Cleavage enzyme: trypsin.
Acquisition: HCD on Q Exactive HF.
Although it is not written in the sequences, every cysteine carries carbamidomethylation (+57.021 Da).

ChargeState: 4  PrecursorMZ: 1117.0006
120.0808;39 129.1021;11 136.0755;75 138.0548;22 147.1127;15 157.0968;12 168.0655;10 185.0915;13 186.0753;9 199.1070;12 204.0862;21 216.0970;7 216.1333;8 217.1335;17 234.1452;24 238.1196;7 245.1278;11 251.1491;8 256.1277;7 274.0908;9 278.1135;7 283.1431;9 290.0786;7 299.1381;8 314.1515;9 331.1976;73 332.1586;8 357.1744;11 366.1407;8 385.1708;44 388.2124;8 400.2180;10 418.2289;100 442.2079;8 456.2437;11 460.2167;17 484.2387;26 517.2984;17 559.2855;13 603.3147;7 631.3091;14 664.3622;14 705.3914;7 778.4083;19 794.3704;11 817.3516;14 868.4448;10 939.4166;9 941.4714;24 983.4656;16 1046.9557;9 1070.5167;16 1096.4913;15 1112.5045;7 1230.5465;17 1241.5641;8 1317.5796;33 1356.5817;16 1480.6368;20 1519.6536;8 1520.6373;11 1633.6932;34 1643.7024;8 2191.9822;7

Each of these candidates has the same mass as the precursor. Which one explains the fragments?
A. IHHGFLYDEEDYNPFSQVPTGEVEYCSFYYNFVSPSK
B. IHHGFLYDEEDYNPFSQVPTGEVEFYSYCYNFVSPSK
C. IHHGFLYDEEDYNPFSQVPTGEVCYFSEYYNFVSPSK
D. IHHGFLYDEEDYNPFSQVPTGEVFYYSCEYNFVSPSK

Choose D, IHHGFLYDEEDYNPFSQVPTGEVFYYSCEYNFVSPSK. Match counts for b and y ions: 23 for A, 23 for B, 23 for C and 28 for D.

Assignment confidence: 99%
Labelled peaks:
  147.1127 y1
  234.1452 y2
  331.1976 y3
  418.2289 y4
  517.2984 y5
  664.3622 y6
  778.4083 y7
  941.4714 y8
  1070.5167 y9
  1230.5465 y10
  1317.5796 y11
  1480.6368 y12
  1643.7024 y13
  251.1491 b2
  388.2124 b3
  705.3914 b6
  868.4448 b7
  983.4656 b8
  1112.5045 b9
  1241.5641 b10
  1356.5817 b11
  1519.6536 b12
  1633.6932 b13
  817.3516 b13++
  939.4166 b15++
  1046.9557 b17++
  2191.9822 b18
  1096.4913 b18++
  129.1021 y1-H2O
  216.1333 y2-H2O
  157.0968 y3-H2O++
  400.2180 y4-H2O
  185.0915 internal SP
  199.1070 internal PT
  216.0970 internal SQ
  217.1335 internal PF-CO
  238.1196 internal PTG-H2O
  245.1278 internal PF
  256.1277 internal PTG
  278.1135 internal YN
  290.0786 internal CE
  314.1515 internal PFS-H2O
  332.1586 internal PFS
  385.1708 internal PTGE
  460.2167 internal PFSQ
  484.2387 internal PTGEV
  559.2855 internal PFSQV
  631.3091 internal PTGEVF
  120.0808 imm F
  136.0755 imm Y